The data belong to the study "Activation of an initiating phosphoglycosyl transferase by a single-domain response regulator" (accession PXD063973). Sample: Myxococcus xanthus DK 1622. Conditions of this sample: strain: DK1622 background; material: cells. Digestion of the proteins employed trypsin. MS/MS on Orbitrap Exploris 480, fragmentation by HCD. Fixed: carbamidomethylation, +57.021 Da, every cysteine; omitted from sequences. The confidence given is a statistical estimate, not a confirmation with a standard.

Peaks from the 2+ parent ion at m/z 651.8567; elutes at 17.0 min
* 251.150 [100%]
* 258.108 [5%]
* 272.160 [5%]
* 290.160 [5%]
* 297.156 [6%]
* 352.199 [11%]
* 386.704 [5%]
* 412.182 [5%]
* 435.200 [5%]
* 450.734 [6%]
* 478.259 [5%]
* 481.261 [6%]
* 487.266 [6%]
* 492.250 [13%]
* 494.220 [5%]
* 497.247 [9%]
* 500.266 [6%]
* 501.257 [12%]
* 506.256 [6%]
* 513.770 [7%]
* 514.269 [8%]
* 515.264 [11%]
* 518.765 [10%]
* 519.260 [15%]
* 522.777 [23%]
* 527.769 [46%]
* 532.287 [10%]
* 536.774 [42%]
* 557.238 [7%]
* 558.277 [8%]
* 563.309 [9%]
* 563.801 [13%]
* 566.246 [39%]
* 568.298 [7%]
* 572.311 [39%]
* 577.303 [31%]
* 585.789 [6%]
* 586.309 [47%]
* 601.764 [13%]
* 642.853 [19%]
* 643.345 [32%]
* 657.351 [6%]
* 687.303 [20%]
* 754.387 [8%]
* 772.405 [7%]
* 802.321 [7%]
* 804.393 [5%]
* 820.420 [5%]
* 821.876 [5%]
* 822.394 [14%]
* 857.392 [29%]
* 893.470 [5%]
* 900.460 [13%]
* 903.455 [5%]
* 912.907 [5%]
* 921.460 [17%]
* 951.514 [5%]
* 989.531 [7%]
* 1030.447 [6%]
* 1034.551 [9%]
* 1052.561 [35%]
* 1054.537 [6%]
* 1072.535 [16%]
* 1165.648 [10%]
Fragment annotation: 951.514 y8, 1052.561 y9 +T, 1165.648 y10 +L, 251.150 b2 +HL, 352.199 b3 +T, 515.264 b4 +Y, 772.405 b6 +KE, 386.704 b6(2+), 900.460 b7 +Q, 450.734 b7(2+), 501.257 b8(2+) +T, 1072.535 b9 +A, 536.774 b9(2+), 586.309 b10(2+) +V, 1034.551 y9-18, 497.247 b4-18, 754.387 b6-18, 492.250 b8-18(2+), 1054.537 b9-18, 527.769 b9-18(2+), 577.303 b10-18(2+), 487.266 a4, 642.853 precursor-18(2+), 258.108 internal EQ, 272.160 internal TAV
Ranked matches:
  HLTYKEQTAVL	very high
Precursor error: +0.7 ppm; Share of listed intensity explained: 53%; Bond coverage: 9 of 10; Organism: Myxococcus xanthus; Observed mass: 1301.699 Da; Specificity: one end was not made by the enzyme